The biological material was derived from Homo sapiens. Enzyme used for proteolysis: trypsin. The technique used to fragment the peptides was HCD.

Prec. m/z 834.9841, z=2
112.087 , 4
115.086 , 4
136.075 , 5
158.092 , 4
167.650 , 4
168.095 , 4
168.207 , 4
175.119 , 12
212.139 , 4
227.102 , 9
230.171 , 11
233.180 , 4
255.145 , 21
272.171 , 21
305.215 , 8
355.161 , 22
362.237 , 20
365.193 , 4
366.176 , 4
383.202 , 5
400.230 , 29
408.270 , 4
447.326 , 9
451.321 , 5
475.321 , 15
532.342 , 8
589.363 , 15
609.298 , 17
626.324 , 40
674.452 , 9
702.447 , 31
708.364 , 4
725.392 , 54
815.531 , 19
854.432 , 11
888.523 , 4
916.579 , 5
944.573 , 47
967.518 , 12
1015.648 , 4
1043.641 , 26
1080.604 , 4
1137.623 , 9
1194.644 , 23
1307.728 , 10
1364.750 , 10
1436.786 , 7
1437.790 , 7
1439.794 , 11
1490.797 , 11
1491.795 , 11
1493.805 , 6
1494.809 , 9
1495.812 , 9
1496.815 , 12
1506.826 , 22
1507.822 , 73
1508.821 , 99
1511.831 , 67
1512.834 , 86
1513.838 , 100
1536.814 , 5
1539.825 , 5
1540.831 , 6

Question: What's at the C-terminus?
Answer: The residue is arginine (R).

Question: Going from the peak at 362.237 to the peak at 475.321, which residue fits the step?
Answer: Observed difference: 113.084. Matching residue: leucine or isoleucine (L/I). Residue mass: 113.084.

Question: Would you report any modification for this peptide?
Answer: Yes, record a TMTpro tag on the N-terminus.

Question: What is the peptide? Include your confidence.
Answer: [TMTpro]-GLGGLLEVPEQPR
P(correct): 0.99
Could also be: nothing close

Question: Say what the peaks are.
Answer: {"y1": 175.119, "y2": 272.171, "y3": 400.230, "y5": 626.324, "y6": 725.392, "y7": 854.432, "y8": 967.518, "y9": 1080.604, "y10": 1137.623, "y11": 1194.644, "y12": 1307.728, "b1": 362.237, "b2": 475.321, "b3": 532.342, "b4": 589.363, "b5": 702.447, "b6": 815.531, "b7": 944.573, "b8": 1043.641, "y1-NH3": 158.092, "y2-NH3": 255.145, "y3-NH3": 383.202, "y5-NH3": 609.298, "y6-NH3": 708.364, "a2": 447.326, "a5": 674.452, "a7": 916.579, "a8": 1015.648, "int. PE": 227.102, "int. PEQ": 355.161, "Imm-R-NH3": 112.087, "intact tag": 305.215}

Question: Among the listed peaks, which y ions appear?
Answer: y1, y2, y3, y5, y6, y7, y8, y9, y10, y11 and y12.

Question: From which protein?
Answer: WD repeat-containing protein 81 (WDR81, Q562E7), residues 744 to 756.

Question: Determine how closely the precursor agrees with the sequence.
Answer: Against the calculated m/z of 834.9838, the error is +0.3 ppm.